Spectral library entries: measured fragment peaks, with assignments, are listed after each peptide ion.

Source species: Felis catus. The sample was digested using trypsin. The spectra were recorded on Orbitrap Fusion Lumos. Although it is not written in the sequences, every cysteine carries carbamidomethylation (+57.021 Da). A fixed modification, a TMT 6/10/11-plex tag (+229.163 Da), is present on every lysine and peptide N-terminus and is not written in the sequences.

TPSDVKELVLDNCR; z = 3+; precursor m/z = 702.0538
(108.697, 0.079)
(108.714, 0.062)
(110.071, 0.096)
(110.123, 0.068)
(113.688, 0.067)
(120.080, 0.284)
(136.075, 0.142)
(137.030, 0.081)
(137.653, 0.075)
(141.243, 0.090)
(159.092, 0.105)
(168.527, 0.087)
(173.128, 0.098)
(173.149, 0.093)
(175.118, 0.254) "y1"
(176.159, 0.108)
(183.046, 0.106)
(188.158, 0.086)
(195.571, 0.091)
(199.271, 0.092)
(230.170, 0.852) "cleaved tag"
(265.118, 0.154)
(272.171, 0.347)
(287.192, 0.121)
(303.223, 0.196) "a1"
(331.217, 0.372) "b1"
(367.606, 0.115)
(376.275, 0.336)
(417.196, 0.105)
(449.192, 0.726) "y3"
(473.291, 0.126)
(477.323, 0.160)
(543.832, 0.151) "b6^2"
(573.135, 0.112)
(578.370, 0.578)
(588.320, 0.131)
(594.356, 0.118)
(608.350, 0.228) "b7^2"
(630.330, 0.377) "b4"
(650.894, 0.154)
(664.893, 0.474) "b8^2"
(670.403, 0.179)
(672.048, 0.117)
(687.378, 0.319)
(691.451, 0.171)
(696.044, 0.192) "precursor-H2O^3"
(700.431, 0.135)
(714.429, 0.399) "b9^2"
(721.364, 0.308)
(722.365, 0.311)
(737.914, 1.000) "y10^2"
(776.376, 0.134) "y6"
(795.428, 0.135) "y11^2"
(820.458, 0.125)
(828.484, 0.488) "b11^2"
(869.429, 0.118)
(878.980, 0.182)
(887.471, 0.855) "y13^2"
(889.455, 0.170) "y7"
(908.438, 0.153)
(937.989, 0.185)
(965.506, 0.148)
(973.511, 0.995)
(982.490, 0.115)
Posterior probability: 0.99

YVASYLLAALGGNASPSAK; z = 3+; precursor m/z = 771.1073
(120.080, 0.204)
(136.075, 0.253) "immonium Y"
(153.299, 0.052)
(153.562, 0.050)
(163.834, 0.054)
(175.119, 0.071)
(230.170, 0.277) "cleaved tag"
(275.917, 0.078)
(315.149, 0.068)
(316.201, 0.086) "y4^2"
(375.273, 0.088)
(376.276, 0.360) "y1"
(398.214, 0.082)
(463.762, 0.460)
(489.357, 0.076)
(520.306, 0.374)
(534.345, 0.080) "y3"
(541.823, 0.080)
(555.823, 0.343)
(559.220, 0.070)
(563.342, 0.096) "b3"
(572.361, 0.088)
(586.413, 0.141)
(591.348, 0.068)
(631.397, 0.829) "y4"
(650.372, 0.164) "b4"
(659.358, 0.148)
(671.427, 0.112)
(688.365, 0.080)
(718.428, 0.474) "y5"
(789.467, 0.128) "y6"
(790.454, 0.085)
(795.413, 0.122)
(813.434, 0.821) "b5"
(903.510, 0.152) "y7"
(926.517, 1.000) "b6"
(935.496, 0.139)
(936.514, 0.104)
(960.528, 0.151) "y8"
(1017.553, 0.328) "y9"
(1034.569, 0.088)
(1039.596, 0.260) "b7"
(1110.639, 0.179) "b8"
(1181.675, 0.173) "b9"
(1769.768, 0.078)
Posterior probability: 0.99

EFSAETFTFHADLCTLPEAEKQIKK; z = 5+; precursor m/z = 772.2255
(110.071, 0.286) "immonium H"
(120.080, 0.236) "immonium F"
(209.103, 0.072) "internal HA"
(230.169, 0.172) "cleaved tag"
(317.201, 0.054)
(376.274, 0.073) "y1"
(388.238, 0.219)
(438.718, 0.078)
(511.340, 0.055) "y7^3"
(572.323, 0.055)
(586.706, 0.211) "y9^3"
(624.734, 0.057)
(642.873, 0.225)
(643.124, 0.104)
(643.385, 0.110)
(664.347, 0.091) "b4"
(671.390, 0.440)
(700.349, 0.076)
(711.427, 0.095) "y12^3"
(711.759, 0.141) "y12^3+i"
(713.846, 0.088) "b10^2"
(728.413, 0.266)
(744.441, 0.203)
(749.124, 0.084) "y13^3"
(749.864, 0.057)
(754.426, 0.092)
(763.617, 0.085)
(766.505, 0.089) "y7^2"
(768.821, 0.165) "precursor-NH3^5"
(769.023, 0.155) "precursor-NH3^5+i"
(787.459, 0.102) "y14^3"
(793.388, 0.254) "b5"
(800.994, 0.088)
(806.875, 0.077) "b12^2"
(807.375, 0.116) "b12^2+i"
(811.137, 0.121) "y15^3"
(811.476, 0.215) "y15^3+i"
(856.827, 0.104) "y16^3"
(857.161, 0.203) "y16^3+i"
(863.915, 0.070)
(876.432, 0.079) "b6-H2O"
(879.055, 0.077)
(879.555, 0.625) "y9^2"
(880.055, 1.000) "y9^2+i"
(894.436, 0.222) "b6"
(905.846, 0.073) "y17^3"
(925.994, 0.160)
(926.243, 0.125)
(936.097, 0.054) "y10^2"
(936.600, 0.074) "y10^2+i"
(986.619, 0.086) "y11^2"
(1041.509, 0.142) "b7"
(1045.111, 0.062)
(1066.636, 0.077) "y12^2"
(1067.133, 0.136) "y12^2+i"
(1102.124, 0.074)
(1124.542, 0.085) "b8-H2O"
(1138.135, 0.085)
(1142.553, 0.094) "b8"
(1180.691, 0.099) "y14^2"
(1216.706, 0.071)
(1271.603, 0.121) "b9-H2O"
(1289.615, 0.138) "b9"
(1600.966, 0.102)
Posterior probability: 0.99

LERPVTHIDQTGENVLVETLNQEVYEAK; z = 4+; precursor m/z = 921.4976
(120.081, 0.042)
(213.159, 0.032) "internal VL"
(230.170, 0.064) "cleaved tag"
(243.109, 0.031) "internal NQ"
(248.180, 0.052)
(312.154, 0.030)
(372.151, 0.033) "internal NQE"
(376.275, 0.208) "y1"
(447.312, 0.217) "y2"
(473.602, 0.036) "b10^3"
(520.287, 0.039)
(526.293, 0.029) "b12^3"
(531.816, 0.038) "b7^2"
(543.333, 0.072)
(558.343, 0.040) "y3-H2O"
(569.306, 0.082) "b13^3"
(576.355, 0.176) "y3"
(588.359, 0.062) "b8^2"
(601.316, 0.030)
(606.987, 0.077)
(607.321, 0.520) "b14^3"
(631.012, 0.085)
(640.008, 0.082)
(640.344, 0.442) "b15^3"
(645.871, 0.233) "b9^2"
(678.039, 0.092) "b16^3"
(690.403, 0.030)
(691.407, 0.040)
(709.900, 0.130) "b10^2"
(711.065, 0.029) "b17^3"
(738.413, 0.062)
(739.418, 0.388) "y4"
(751.421, 0.071) "b11-H2O^2"
(760.427, 0.043) "b11^2"
(788.936, 0.079) "b12^2"
(818.461, 0.043)
(819.462, 0.057)
(838.485, 0.221) "y5"
(839.473, 0.039)
(853.456, 0.305) "b13^2"
(896.477, 0.030)
(899.823, 0.038)
(901.966, 0.053) "b14-NH3^2"
(909.980, 0.078)
(910.477, 1.000) "b14^2"
(946.014, 0.150)
(959.511, 0.071)
(960.011, 0.676) "b15^2"
(967.528, 0.151) "y6"
(1002.551, 0.082)
(1008.036, 0.038) "b16-NH3^2"
(1016.050, 0.088)
(1016.552, 0.515) "b16^2"
(1066.087, 0.157) "b17^2"
(1130.608, 0.131) "b18^2"
(1159.126, 0.030)
(1172.127, 0.086) "b19-H2O^2"
(1178.090, 0.034)
(1192.596, 0.029) "y8-NH3"
(1209.629, 0.104) "y8"
(1228.661, 0.033) "b20-H2O^2"
(1290.735, 0.078) "b9"
(1294.688, 0.038) "b21^2"
(1322.710, 0.036) "y9"
Posterior probability: 0.99

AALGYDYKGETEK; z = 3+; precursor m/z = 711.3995
(102.358, 0.067)
(104.358, 0.069)
(105.410, 0.085)
(106.704, 0.073)
(113.494, 0.083)
(123.023, 0.090)
(123.079, 0.090)
(134.982, 0.097)
(147.523, 0.103)
(161.113, 0.101)
(175.531, 0.097)
(178.238, 0.458)
(178.885, 0.120)
(184.228, 0.112)
(218.923, 0.117)
(230.170, 0.593) "cleaved tag"
(255.469, 0.142)
(265.751, 0.122)
(320.882, 0.149)
(360.685, 0.123)
(372.243, 0.194) "b2"
(376.275, 0.239) "y1"
(469.756, 0.141)
(485.328, 0.198) "b3"
(505.320, 0.144) "y2"
(525.221, 0.139)
(606.367, 0.280) "y3"
(606.526, 0.130)
(643.433, 0.367)
(656.879, 0.614) "y7^2"
(679.401, 0.574)
(702.406, 0.169)
(820.440, 0.429) "b6"
(880.760, 0.140)
(881.474, 0.156)
(916.497, 0.245) "y12^2"
(952.018, 0.193)
(987.529, 1.000)
(1263.677, 0.182)
Posterior probability: 0.99

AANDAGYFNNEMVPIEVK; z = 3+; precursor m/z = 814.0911
(102.055, 0.031) "immonium E"
(110.071, 0.041)
(120.081, 0.249) "immonium F"
(136.076, 0.352) "immonium Y"
(175.119, 0.032)
(182.290, 0.032)
(183.149, 0.237) "internal PI-CO"
(197.128, 0.032) "internal VP"
(211.144, 0.127) "internal PI"
(212.066, 0.038)
(226.083, 0.065) "internal NE-H2O"
(229.093, 0.088) "internal NN"
(230.170, 0.209) "cleaved tag"
(244.093, 0.076) "internal NE"
(262.118, 0.099) "internal FN"
(273.213, 0.032) "a1"
(283.146, 0.036)
(301.207, 0.038) "b1"
(340.187, 0.124) "internal PIE"
(341.110, 0.046)
(358.136, 0.096) "internal NNE"
(365.191, 0.037)
(372.244, 0.041) "b2"
(376.161, 0.052) "internal FNN"
(376.276, 0.518) "y1"
(407.766, 0.140) "y5^2"
(439.253, 0.076) "internal VPIE"
(443.159, 0.051)
(446.721, 0.035)
(475.344, 0.382) "y2"
(486.288, 0.055) "b3"
(488.178, 0.090)
(505.205, 0.101) "internal FNNE"
(542.352, 0.052)
(576.788, 0.084)
(583.309, 0.033) "b4-H2O"
(586.376, 0.063) "y3-H2O"
(601.316, 0.381) "b4"
(604.387, 0.523) "y3"
(625.786, 0.135)
(634.299, 0.141)
(651.240, 0.038)
(672.352, 0.309) "b5"
(672.405, 0.038)
(689.814, 0.057)
(690.307, 0.196)
(698.820, 0.654)
(703.734, 0.032)
(717.471, 0.189) "y4"
(729.373, 0.809) "b6"
(796.513, 0.051) "y5-H2O"
(864.440, 0.251) "a7"
(874.424, 0.049) "b7-H2O"
(892.435, 1.000) "b7"
(913.590, 0.154) "y6"
(1011.506, 0.076) "a8"
(1039.502, 0.375) "b8"
(1044.629, 0.094) "y7"
(1153.546, 0.152) "b9"
(1267.585, 0.062) "b10"
(1396.624, 0.127) "b11"
(1527.667, 0.064) "b12"
(1593.844, 0.032)
(1729.566, 0.034)
Posterior probability: 0.99